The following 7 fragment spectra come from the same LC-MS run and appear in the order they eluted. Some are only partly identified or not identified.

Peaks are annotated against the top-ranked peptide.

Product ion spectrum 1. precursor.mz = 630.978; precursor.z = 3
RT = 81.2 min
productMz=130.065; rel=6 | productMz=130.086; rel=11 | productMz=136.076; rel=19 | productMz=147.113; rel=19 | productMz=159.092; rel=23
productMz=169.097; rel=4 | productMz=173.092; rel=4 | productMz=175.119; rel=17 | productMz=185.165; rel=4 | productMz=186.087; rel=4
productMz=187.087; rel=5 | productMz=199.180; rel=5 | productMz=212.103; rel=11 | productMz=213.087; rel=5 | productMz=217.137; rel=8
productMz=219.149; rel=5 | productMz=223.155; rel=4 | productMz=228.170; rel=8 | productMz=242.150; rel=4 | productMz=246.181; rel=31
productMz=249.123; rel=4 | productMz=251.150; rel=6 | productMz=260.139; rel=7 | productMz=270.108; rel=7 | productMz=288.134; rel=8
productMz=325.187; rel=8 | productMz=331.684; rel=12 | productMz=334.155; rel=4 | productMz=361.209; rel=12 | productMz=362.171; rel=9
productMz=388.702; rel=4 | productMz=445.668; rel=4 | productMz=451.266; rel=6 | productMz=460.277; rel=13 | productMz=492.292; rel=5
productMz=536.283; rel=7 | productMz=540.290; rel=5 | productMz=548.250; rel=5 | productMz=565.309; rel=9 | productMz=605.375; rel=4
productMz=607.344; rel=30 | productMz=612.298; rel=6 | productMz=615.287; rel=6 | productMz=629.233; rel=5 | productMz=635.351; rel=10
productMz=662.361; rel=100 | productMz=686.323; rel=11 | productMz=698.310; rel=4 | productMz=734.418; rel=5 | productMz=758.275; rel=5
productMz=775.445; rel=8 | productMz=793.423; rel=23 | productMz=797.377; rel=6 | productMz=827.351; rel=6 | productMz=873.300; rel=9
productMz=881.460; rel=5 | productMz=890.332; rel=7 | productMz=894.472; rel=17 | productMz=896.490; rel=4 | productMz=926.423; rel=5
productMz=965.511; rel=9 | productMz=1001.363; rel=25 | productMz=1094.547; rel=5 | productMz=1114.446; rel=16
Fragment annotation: y1+ +K 147.11, y2+ +V 246.18, y3+ +D 361.21, y4+ +V 460.28, y5+ +F 607.34, y6+ +W 793.42, y7+ +T 894.47, y8+ +A 965.51, y9+ +E 1094.55, b2+ +VK 228.17, b6+ 612.30, b8+ +GQ 797.38, b9+ +E 926.42, y1-NH3+ 130.09, y6-NH3++ 388.70, b3-H2O+ 325.19, int(DGP) 270.11, int(FVD) 362.17, int(WFVD) 548.25, imm. W 159.09
Call: VKDGPN[Deamidated]GQEATWFVDVK [secure, 99%]
Protein match: Sterol carrier protein 2b (scp2b, A0A8C4E3E0); Location: 100-116; Protein's organism: Dicentrarchus labrax; Observed mass: 1889.912 Da; Stretches of unproven order: V1-K2, D3-N6, G7-Q8

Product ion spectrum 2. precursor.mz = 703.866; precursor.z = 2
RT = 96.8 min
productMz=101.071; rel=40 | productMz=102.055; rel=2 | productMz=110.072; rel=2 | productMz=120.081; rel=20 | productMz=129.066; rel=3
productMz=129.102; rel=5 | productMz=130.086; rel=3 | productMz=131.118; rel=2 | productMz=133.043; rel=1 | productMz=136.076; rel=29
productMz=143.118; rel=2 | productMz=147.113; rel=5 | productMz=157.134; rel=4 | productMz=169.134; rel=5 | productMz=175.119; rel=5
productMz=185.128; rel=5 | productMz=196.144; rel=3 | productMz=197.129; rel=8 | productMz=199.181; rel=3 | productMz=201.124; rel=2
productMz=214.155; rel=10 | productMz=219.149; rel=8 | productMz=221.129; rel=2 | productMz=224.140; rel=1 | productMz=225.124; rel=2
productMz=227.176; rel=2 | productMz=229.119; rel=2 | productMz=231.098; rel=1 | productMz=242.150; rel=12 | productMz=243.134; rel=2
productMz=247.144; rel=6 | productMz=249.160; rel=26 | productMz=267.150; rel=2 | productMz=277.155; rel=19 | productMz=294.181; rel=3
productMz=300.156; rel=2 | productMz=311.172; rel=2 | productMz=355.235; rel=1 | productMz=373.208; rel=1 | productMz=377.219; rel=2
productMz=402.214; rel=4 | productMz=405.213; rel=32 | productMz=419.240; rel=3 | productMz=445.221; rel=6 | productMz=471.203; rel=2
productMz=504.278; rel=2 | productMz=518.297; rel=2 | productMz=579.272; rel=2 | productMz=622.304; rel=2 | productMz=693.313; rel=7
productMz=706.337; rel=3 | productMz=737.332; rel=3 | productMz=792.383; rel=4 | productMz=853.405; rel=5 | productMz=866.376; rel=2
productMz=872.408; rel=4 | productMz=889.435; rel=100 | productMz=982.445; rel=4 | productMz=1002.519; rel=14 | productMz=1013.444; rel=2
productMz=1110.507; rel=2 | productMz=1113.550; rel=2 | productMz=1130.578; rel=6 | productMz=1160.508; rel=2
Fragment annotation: y1+ +R 175.12, y3+ +PF 419.24, y4+ +C[Carbamidomethyl] 579.27, y5+ +N 693.31, y6+ +V 792.38, y7+ +P 889.44, y7++ 445.22, y8+ +I 1002.52, y9+ +Q 1130.58, b2+ +YL 277.16, b3+ +Q 405.21, b4+ +I 518.30, y3-NH3+ 402.21, y7-NH3+ 872.41, y9-NH3+ 1113.55, a2+ 249.16, a3+ 377.22, int(PV-CO) 169.13, int(PV) 197.13, int(LQ-CO) 214.16, int(LQ) 242.15, int(PVN) 311.17, int(LQI) 355.24, int(PVNC[Carbamidomethyl]) 471.20, imm. Q 101.07, imm. F 120.08, imm. C(cam) 133.04, imm. Y 136.08
Call: YLQIPVNC[Carbamidomethyl]PFR [secure, 99%]
Observed mass: 1405.717 Da; Stretches of unproven order: Y1-L2, P9-F10

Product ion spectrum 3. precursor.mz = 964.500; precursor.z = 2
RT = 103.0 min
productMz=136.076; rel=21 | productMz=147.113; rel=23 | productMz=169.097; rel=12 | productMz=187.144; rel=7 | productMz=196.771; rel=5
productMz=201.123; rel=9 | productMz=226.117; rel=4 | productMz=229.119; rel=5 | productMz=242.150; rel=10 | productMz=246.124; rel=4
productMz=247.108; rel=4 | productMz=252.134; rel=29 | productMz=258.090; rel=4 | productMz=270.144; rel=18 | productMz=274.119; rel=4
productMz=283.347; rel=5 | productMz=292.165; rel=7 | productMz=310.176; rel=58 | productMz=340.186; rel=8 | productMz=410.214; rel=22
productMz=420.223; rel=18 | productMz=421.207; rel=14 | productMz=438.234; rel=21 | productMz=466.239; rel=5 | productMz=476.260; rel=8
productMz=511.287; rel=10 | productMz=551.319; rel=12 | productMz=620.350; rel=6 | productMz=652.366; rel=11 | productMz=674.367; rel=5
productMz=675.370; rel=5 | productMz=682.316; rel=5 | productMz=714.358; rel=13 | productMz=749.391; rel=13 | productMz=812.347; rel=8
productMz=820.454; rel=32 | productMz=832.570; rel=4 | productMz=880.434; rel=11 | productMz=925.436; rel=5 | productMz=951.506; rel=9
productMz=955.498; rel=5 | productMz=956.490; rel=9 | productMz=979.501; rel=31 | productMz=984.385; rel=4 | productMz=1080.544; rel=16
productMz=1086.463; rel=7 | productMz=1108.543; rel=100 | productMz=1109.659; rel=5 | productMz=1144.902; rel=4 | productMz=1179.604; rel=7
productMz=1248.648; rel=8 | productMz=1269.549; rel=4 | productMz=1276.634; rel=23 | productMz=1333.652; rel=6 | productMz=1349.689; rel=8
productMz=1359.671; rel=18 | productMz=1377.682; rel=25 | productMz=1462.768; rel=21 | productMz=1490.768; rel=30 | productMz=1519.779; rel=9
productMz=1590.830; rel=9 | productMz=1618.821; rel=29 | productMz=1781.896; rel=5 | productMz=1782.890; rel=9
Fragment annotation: y1+ +K 147.11, y2+ +Y 310.18, y3+ +Q 438.23, y4+ +L 551.32, y5+ +T 652.37, y7+ +PA 820.45, y10+ +MVE 1179.60, b4+ 410.21, b6+ +PL 620.35, b7+ +E 749.39, b8+ +M 880.43, b9+ +V 979.50, b10+ +E 1108.54, b12+ +PA 1276.63, b13+ +T 1377.68, b14+ +L 1490.77, b15+ +Q 1618.82, b16+ +Y 1781.90, y2-H2O+ 292.17, y3-H2O+ 420.22, y3-NH3+ 421.21, b13-H2O+ 1359.67, a2+ 169.10, a3+ 226.12, a9+ 951.51, a10+ 1080.54, a13+ 1349.69, a14+ 1462.77, a15+ 1590.83, p-H2O++ 955.50, int(VE-CO) 201.12, int(VE) 229.12, int(LQ) 242.15, int(PAT-H2O) 252.13, int(PAT) 270.14, int(PLE) 340.19, int(PATLQ) 511.29, imm. Y 136.08, b16+ isotope 1782.89
Call: VN[Ammonia-loss]GRPLEMVEPATLQYK [favoured, 70%]; or something else [outside chance, 30%]
Observed mass: 1926.985 Da

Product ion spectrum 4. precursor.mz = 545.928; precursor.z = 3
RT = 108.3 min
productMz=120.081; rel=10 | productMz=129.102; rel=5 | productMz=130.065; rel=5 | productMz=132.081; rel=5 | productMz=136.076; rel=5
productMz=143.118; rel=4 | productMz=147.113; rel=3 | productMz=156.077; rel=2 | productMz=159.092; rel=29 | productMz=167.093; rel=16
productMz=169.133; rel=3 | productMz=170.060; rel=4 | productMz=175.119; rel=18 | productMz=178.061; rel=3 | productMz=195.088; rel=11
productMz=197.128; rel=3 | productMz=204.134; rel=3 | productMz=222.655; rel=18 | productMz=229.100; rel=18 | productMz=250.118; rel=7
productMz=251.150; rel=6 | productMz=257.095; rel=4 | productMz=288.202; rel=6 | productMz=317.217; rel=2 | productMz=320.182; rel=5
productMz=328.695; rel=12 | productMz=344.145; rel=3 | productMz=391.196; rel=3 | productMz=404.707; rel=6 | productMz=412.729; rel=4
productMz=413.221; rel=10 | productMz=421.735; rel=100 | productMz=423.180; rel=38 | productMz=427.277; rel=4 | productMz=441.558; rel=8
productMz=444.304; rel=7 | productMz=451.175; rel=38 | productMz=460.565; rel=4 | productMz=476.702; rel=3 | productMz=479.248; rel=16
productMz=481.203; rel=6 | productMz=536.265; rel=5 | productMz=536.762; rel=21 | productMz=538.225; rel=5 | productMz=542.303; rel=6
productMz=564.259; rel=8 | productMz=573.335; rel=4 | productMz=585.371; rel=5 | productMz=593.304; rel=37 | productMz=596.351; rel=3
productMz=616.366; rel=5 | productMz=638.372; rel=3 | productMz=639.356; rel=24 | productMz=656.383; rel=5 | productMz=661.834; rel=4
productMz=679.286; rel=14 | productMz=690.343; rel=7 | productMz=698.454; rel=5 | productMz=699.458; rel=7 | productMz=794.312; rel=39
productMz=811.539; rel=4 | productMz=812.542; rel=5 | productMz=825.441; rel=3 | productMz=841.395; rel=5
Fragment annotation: y1+ +R 175.12, y2+ +L 288.20, y3+ +R 444.30, y3++ 222.66, y5+ +PD 656.38, y5++ 328.70, y6++ +W 421.74, y7++ +D 479.25, y8++ +D 536.76, y9++ +L 593.30, y10++ +H 661.83, y10+++ 441.56, y11++ +G 690.34, y11+++ 460.57, b2+ +C[Pyro-carbamidomethyl]L 257.10, b4+ +GH 451.18, b5+ +L 564.26, b6+ +D 679.29, b7+ +D 794.31, y3-NH3+ 427.28, y4-NH3+ 542.30, y5-H2O+ 638.37, y5-NH3+ 639.36, y5-NH3++ 320.18, y6-NH3+ 825.44, y6-H2O++ 412.73, y6-NH3++ 413.22, a2+ 229.10, a4+ 423.18, a5+ 536.27, int(GH-CO) 167.09, int(GH) 195.09, int(HL) 251.15, int(LDD) 344.15, int(HLDD) 481.20, imm. W 159.09
Call: C[Pyro-carbamidomethyl]LGHLDDWPDRLR [favoured, 75%]; or something else [outside chance, 25%]
Observed mass: 1634.762 Da

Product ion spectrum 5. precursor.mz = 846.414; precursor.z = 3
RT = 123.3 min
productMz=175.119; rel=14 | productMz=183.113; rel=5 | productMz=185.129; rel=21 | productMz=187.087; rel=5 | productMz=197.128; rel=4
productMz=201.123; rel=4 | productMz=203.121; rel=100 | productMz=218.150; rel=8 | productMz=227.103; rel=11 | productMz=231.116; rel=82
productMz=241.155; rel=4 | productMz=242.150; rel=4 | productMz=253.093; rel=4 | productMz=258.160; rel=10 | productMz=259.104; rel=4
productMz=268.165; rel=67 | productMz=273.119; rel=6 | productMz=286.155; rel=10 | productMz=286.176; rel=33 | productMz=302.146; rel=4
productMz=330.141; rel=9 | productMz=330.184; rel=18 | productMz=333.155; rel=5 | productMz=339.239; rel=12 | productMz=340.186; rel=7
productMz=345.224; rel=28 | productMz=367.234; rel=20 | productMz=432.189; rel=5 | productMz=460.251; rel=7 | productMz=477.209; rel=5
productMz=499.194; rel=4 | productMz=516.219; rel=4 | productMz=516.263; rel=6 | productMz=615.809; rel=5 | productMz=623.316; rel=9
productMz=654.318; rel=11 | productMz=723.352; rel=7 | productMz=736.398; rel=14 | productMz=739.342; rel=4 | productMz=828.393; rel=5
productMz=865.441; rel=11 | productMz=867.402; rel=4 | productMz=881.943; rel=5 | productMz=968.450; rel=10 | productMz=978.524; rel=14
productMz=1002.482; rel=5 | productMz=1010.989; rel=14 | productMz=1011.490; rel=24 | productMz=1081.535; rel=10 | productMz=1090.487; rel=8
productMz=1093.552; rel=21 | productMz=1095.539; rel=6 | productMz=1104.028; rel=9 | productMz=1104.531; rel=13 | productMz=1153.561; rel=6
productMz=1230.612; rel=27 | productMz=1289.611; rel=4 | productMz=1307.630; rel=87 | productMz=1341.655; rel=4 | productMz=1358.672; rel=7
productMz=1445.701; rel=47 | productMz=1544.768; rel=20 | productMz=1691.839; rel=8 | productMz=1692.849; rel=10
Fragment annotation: y1+ +R 175.12, y3+ +AV 345.22, y4+ +D 460.25, y5+ +Y 623.32, y6+ +L 736.40, y7+ +E 865.44, y8+ +L 978.52, y9+ +D 1093.55, y10+ +H 1230.61, y10++ 615.81, y11+ +Q 1358.67, y12+ +S 1445.70, y12++ 723.35, y13+ +V 1544.77, y14+ +F 1691.84, y15++ +A 881.94, y18++ +GSN 1010.99, y19++ +W 1104.03, y20++ +V 1153.56, b2+ +MV 231.12, b3+ +V 330.18, b4+ +W 516.26, y11-NH3+ 1341.66, y18-NH3++ 1002.48, a2+ 203.12, int(HD) 253.09, int(VW-CO) 258.16, int(GSN) 259.10, int(SNA) 273.12, int(VW) 286.16, int(GSNA) 330.14, int(NAF) 333.16, y18++ isotope 1011.49, y19++ isotope 1104.53, y14+ isotope 1692.85
Call: MVVWGSNAFVSQHDLELYDAVR picked at isotope +1 [secure, 99%]
Protein match: AB hydrolase-1 domain-containing protein (bphl, A0A8P4G775); Location: 151-172; Protein's organism: Dicentrarchus labrax; Observed mass: 2536.220 Da (M+1 peak); Stretches of unproven order: M1-V2, G5-N7, A20-V21

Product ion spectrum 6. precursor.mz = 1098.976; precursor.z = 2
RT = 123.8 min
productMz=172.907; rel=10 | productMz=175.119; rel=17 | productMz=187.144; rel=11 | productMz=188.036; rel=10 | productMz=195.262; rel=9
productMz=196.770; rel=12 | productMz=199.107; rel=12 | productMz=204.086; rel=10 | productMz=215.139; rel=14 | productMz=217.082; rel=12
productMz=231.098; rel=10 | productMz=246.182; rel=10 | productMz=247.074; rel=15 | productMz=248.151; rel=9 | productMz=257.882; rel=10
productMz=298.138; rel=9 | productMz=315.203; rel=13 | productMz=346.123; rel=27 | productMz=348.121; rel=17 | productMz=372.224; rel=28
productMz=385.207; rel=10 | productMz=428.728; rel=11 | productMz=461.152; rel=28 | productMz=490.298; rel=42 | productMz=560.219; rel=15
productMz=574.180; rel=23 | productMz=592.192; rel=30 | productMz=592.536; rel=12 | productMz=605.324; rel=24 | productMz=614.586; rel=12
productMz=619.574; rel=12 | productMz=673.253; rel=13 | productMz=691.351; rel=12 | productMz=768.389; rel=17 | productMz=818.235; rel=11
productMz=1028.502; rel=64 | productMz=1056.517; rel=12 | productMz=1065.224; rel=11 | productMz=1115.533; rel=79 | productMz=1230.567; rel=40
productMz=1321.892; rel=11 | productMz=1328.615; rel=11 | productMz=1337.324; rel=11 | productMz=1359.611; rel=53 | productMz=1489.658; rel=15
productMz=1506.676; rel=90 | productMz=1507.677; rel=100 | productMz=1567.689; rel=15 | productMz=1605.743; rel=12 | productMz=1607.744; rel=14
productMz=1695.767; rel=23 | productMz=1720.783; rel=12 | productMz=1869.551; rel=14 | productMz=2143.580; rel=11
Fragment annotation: y1+ +R 175.12, y4+ +TLT 490.30, y5+ +D 605.32, y6+ +Y 768.39, y8+ +PY 1028.50, y9+ +S 1115.53, y10+ +D 1230.57, y11+ +E 1359.61, y12+ +F 1506.68, y13+ +V 1605.74, y14+ +D 1720.78, b2+ +MD 247.07, b3+ +T 348.12, b5+ +ED 592.19, y3-NH3+ 372.22, y12-NH3+ 1489.66, b5-H2O+ 574.18, b6-H2O+ 673.25, int(TL-CO) 187.14, int(TL) 215.14, int(DT) 217.08, int(TE) 231.10, int(DTE) 346.12, int(DTED) 461.15, y12+ isotope 1507.68
Call: MDTEDVFEDSPYYDTLTR [probable, 90%]
Observed mass: 2195.937 Da; Stretches of unproven order: M1-D2, P11-Y12, T15-T17

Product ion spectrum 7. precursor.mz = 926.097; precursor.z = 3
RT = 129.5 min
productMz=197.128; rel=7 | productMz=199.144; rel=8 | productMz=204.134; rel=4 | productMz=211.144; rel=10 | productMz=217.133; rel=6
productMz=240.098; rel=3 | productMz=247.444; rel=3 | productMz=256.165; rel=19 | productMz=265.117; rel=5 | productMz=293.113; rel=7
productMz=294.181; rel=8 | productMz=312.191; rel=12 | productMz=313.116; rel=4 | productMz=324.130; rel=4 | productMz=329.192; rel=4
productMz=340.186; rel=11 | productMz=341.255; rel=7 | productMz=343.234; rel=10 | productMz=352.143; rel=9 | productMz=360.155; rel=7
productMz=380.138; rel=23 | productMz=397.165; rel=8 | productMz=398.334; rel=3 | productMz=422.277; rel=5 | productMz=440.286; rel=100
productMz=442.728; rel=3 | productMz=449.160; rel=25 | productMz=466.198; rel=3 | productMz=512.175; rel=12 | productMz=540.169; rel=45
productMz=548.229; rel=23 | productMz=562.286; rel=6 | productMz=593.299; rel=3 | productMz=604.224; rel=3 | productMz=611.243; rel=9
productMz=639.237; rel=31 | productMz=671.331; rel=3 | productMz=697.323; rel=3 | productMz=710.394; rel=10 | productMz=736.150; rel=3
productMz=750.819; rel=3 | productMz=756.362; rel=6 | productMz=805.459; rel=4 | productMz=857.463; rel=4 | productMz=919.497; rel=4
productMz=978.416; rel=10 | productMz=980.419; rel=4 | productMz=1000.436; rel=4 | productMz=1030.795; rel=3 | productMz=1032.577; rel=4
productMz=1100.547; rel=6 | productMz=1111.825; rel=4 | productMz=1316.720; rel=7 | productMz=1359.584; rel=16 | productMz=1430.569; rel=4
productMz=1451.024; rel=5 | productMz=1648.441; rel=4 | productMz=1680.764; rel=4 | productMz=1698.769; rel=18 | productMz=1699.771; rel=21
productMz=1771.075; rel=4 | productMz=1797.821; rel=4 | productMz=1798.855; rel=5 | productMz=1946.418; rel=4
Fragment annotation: y3+ +PVK 343.23, y4+ +P 440.29, y7+ +HLD 805.46, y8+ +N 919.50, y9+ +L 1032.58, y15+ 1798.86, b3+ +C[Pyro-carbamidomethyl]VH 380.14, b4+ +C[Carbamidomethyl] 540.17, b5+ +V 639.24, b8+ +PLE 978.42, y4-H2O+ 422.28, a3+ 352.14, a4+ 512.18, a5+ 611.24, int(PPV) 294.18, int(PLE) 340.19, int(PFD) 360.16, int(VHC[Carbamidomethyl]) 397.17, int(PFDED) 604.22
Call: C[Pyro-carbamidomethyl]VHC[Carbamidomethyl]VPLEPFDEDYLNHLDPPVK [uncertain, 40%]; or something else [uncertain, 60%]
Observed mass: 2775.269 Da

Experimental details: Origin (species): Dicentrarchus labrax. Conditions of this sample: material: liver; time: 85 days of feeding. Digestion enzyme: trypsin. These spectra were measured on Q Exactive.